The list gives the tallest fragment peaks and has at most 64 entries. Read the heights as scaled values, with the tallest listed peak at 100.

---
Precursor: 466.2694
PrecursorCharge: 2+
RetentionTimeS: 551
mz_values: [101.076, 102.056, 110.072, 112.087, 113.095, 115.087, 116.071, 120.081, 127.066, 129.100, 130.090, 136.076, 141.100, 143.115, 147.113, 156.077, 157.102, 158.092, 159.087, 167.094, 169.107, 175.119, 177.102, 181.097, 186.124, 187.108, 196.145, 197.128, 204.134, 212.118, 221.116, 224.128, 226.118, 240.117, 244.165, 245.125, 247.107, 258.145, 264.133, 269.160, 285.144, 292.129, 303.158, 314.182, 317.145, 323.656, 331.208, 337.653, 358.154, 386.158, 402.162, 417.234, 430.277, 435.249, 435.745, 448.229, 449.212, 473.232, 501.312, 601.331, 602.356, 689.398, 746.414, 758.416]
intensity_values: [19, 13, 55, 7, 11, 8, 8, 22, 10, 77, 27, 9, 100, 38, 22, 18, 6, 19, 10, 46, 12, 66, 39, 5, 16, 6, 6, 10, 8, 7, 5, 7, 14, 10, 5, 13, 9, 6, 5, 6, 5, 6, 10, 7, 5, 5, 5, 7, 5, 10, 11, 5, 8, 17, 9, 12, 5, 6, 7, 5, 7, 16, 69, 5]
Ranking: {"(+57.02)-KGSTAVGVR": "possible", "K(+57.02)GSTAVGVR": "unlikely"}
Too few site-determining ions to place the modification firmly.
Source protein: Proteasome subunit alpha type-7 (PSMA7, O14818) | Location: 28-36 | Organism: Homo sapiens | Observed mass: 930.524 Da
What each peak is, taking the likeliest candidate: y1 = 175.119, y3 = 331.208, y4 = 430.277, y5 = 501.312, y6 = 602.356, y7 = 689.398, y8 = 746.414, b1 = 186.124, b6 = 601.331, y1-NH3 = 158.092, y3-NH3 = 314.182, b2-NH3 = 226.118, int(GSTA) = 317.145, Imm-R-NH3 = 112.087

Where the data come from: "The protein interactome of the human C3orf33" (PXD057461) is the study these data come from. Taxonomy: Homo sapiens. Conditions of this sample: strain: U2OS; material: cells; genotype: stable expression of 3xFlag-tagged C3orf33; treatment: anti-Flag affinity purification; medium: DMEM high glucose with 10% FBS; extract: anti-Flag bead eluate (3xFlag peptide competition). Protease used: trypsin. Instrument for these spectra: Q Exactive.